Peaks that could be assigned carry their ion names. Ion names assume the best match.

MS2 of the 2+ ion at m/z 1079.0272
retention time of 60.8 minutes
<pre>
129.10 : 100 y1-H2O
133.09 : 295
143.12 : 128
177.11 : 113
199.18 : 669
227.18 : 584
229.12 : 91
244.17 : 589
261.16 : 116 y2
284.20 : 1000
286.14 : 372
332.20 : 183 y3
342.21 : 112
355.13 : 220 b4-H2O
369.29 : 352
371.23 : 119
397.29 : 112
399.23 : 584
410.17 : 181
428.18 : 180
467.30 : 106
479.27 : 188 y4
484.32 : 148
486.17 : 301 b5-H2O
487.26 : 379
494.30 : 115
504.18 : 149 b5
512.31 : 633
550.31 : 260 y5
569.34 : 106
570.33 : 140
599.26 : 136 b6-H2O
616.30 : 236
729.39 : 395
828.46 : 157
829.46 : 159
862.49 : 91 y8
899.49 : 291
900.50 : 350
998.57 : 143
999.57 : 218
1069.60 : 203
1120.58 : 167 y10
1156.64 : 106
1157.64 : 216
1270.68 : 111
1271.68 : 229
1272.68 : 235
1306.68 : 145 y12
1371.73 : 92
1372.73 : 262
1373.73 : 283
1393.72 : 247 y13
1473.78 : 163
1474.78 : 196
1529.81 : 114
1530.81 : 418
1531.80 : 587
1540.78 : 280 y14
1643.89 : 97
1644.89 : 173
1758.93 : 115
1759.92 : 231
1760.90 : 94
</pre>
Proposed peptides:
1) EGEGMIFSSVEEAQIAFANK, probability 0.99
Formula: C94H145N23O33S; Monoisotopic mass: 2156.0096 Da; Observed mass: 2156.040 Da; Stretches of unproven order: E1-M5, S9-V10, A13-I15, N19-K20
Likely co-fragmented peptide: IIGIDLGTTNSAVAVLEGGEPK, 2+, precursor 1077.60. Ions: 227.18 -> b2 | 244.17 -> y2 | 284.20 -> b3 | 397.29 -> b4 | 487.26 -> y5 | 512.31 -> b5 | 616.30 -> y6 | 729.39 -> y7 | 828.46 -> y8 | 899.49 -> y9 | 998.57 -> b10 | 1069.60 -> y11 | 1156.64 -> b12 | 1270.68 -> y13 | 1371.73 -> y14 | 1529.81 -> y16

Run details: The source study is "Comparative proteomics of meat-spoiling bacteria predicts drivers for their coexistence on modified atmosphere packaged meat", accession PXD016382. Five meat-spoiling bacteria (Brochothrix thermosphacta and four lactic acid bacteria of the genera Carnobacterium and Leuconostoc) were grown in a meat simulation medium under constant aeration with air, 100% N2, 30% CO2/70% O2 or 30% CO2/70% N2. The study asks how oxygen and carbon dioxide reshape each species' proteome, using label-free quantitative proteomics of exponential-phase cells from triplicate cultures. The sample: material: bacterial cells; medium: meat simulation medium; time: exponential growth phase. Proteins were proteolysed with trypsin. Mass spectrometer: Q Exactive HF-X. Fragmentation method: HCD.